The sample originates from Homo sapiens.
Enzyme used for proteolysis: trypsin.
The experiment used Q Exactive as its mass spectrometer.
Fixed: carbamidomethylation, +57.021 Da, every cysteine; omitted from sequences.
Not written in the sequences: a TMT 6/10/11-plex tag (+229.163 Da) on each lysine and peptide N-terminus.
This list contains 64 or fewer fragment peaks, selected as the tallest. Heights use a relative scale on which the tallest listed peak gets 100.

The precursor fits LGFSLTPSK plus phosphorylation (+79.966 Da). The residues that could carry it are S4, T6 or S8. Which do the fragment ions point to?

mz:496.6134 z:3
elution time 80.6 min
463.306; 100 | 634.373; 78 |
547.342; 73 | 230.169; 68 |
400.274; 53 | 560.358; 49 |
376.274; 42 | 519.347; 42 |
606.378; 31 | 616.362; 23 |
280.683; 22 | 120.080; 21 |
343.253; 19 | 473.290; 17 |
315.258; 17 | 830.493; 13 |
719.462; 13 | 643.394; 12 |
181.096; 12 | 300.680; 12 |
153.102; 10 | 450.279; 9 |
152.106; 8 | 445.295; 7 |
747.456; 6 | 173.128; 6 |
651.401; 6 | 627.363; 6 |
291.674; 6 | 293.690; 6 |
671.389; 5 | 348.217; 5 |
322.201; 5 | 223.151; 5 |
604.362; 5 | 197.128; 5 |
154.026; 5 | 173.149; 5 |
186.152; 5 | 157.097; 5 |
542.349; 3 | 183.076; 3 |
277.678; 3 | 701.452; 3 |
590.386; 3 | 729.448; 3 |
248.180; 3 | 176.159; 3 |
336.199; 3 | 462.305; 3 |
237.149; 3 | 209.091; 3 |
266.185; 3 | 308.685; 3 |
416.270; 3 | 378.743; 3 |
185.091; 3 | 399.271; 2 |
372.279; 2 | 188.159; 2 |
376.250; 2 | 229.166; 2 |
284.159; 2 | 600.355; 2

The modification is on T6: LGFSLT[Phospho]PSK. A fit to b4 at 634.373 and b5 at 747.456 is obtained with T6 and not with S4. Modification at T6 explains y3^2+ at 280.683, y2 at 463.306 and y3 at 560.358; modification at S8 does not.

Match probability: 0.99
Peak labels: {"y1": 376.27, "y2": 463.31, "y3": 560.36, "y3^2+": 280.68, "b1": 343.25, "b2": 400.27, "b3": 547.34, "b4": 634.37, "b5": 747.46, "y2-H2O": 445.30, "y2-H2O^2+": 223.15, "y3-H2O": 542.35, "y4-H3PO4": 643.39, "y4-H3PO4^2+": 322.20, "y5-H3PO4^2+": 378.74, "b4-H2O": 616.36, "b5-H2O": 729.45, "b6-H3PO4": 830.49, "a1": 315.26, "a2": 372.28, "a3": 519.35, "a4": 606.38, "a5": 719.46, "internal PS-CO": 157.10, "internal PS": 185.09, "immonium F": 120.08, "tag ion": 230.17}